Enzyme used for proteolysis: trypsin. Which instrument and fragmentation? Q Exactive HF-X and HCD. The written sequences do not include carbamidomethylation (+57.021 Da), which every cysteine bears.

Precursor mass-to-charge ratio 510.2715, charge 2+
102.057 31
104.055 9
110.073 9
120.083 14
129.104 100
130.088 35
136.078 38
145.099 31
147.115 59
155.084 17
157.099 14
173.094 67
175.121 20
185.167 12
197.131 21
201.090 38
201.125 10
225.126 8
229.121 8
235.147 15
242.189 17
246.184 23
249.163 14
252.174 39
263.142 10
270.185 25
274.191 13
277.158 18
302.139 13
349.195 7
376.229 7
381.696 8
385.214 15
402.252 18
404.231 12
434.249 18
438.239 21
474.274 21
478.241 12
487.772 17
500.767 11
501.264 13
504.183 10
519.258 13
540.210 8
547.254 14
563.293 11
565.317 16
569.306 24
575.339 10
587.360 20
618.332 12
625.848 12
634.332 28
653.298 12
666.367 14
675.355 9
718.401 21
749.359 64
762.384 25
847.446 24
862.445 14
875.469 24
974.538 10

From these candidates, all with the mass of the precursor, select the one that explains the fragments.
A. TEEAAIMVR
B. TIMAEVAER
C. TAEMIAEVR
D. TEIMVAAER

Pick C, TAEMIAEVR.

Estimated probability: 99%
Peak annotations: 175.121: y(1), 274.191: y(2), 474.274: y(4), 587.360: y(5), 718.401: y(6), 847.446: y(7), 173.094: b(2), 302.139: b(3), 155.084: b(2)-H2O, 145.099: a(2), 501.264: precursor-H2O++, 102.057: Imm-E, 104.055: Imm-M
Probable co-eluting peptide: SEHADILM(+15.99)VDTAGR (3+), giving 404.231: y(4), 519.258: y(5), 540.210: b(5), 618.332: y(6), 653.298: b(6)